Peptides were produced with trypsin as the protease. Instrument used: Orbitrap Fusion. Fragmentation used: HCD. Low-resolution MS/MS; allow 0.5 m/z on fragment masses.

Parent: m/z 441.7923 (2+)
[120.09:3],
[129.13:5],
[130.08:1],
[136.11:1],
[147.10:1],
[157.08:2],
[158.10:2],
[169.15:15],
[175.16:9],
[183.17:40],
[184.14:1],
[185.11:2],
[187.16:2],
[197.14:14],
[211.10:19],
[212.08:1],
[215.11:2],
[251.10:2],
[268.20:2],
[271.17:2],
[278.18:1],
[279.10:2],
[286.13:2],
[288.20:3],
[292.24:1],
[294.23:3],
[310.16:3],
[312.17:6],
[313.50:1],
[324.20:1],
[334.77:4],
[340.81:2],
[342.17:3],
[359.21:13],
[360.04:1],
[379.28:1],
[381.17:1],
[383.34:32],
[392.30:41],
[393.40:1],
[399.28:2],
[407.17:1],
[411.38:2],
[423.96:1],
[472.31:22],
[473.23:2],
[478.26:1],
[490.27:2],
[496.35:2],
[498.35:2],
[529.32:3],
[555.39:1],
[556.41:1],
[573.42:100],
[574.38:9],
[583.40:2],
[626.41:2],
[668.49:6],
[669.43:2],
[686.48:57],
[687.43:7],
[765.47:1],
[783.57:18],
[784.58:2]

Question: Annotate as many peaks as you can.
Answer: 573.42 = y5+ | 686.48 = y6+ | 392.30 = y7++ | 383.34 = y7-H2O++ or a4+ | 472.31 = y4+ | 783.57 = y7+ | 169.15 = a2+ | 197.14 = b2+ | 359.21 = y3+ | 175.16 = y1+ | 574.38 = y5+ M+1 | 687.43 = y6+ M+1 | 668.49 = y6-H2O+ | 334.77 = y6-H2O++ | 310.16 = b3+ | 288.20 = y2+ | 342.17 = y3-NH3+ | 271.17 = y2-NH3+ | 411.38 = b4+ | 473.23 = y4+ M+1 | 784.58 = y7+ M+1 | 360.04 = y3+ M+1

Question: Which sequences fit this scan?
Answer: VPLTIAIR - high, 99%

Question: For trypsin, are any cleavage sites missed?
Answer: Missed sites: 0.

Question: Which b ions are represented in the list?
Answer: b2, b3 and b4.

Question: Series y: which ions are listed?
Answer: y1, y2, y3, y4, y5, y6 and y7.

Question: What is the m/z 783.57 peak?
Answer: m/z: 783.57 | Ion: y7+ | Description: the last 7 residues (PLTIAIR), charge 1+